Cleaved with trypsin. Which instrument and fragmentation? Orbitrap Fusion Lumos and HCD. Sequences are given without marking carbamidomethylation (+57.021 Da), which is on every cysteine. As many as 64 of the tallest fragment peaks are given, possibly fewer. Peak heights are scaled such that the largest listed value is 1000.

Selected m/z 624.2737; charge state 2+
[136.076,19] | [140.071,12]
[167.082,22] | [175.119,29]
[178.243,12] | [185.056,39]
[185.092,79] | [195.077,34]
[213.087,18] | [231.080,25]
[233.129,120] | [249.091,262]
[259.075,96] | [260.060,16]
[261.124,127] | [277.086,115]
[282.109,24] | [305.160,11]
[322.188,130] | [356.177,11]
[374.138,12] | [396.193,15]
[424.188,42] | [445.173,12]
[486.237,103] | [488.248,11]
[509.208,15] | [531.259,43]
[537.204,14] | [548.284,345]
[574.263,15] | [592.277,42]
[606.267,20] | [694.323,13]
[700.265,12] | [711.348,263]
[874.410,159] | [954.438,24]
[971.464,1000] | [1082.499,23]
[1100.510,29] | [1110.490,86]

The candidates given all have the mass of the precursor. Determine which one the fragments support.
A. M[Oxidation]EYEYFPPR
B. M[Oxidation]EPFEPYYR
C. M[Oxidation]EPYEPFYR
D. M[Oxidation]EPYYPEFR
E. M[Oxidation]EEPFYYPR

M[Oxidation]EPYYPEFR (D). Per candidate, the matched b and y ions number 5 for A, 7 for B, 10 for C, 13 for D and 5 for E.

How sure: near certain
Matched peaks: {"136.076": "imm(Y)", "175.119": "y1", "213.087": "b2-CH4SO", "233.129": "int PY-CO", "249.091": "a2", "259.075": "b2-H2O", "261.124": "int PY", "277.086": "b2", "305.160": "y2-NH3", "322.188": "y2", "356.177": "y5++", "374.138": "b3", "424.188": "int PYY", "486.237": "y7++", "509.208": "a4", "531.259": "y4-NH3", "537.204": "b4", "548.284": "y4", "592.277": "precursor-CH4SO++", "694.323": "y5-NH3", "700.265": "b5", "711.348": "y5", "874.410": "y6", "954.438": "y7-NH3", "971.464": "y7", "1082.499": "y8-H2O", "1100.510": "y8"}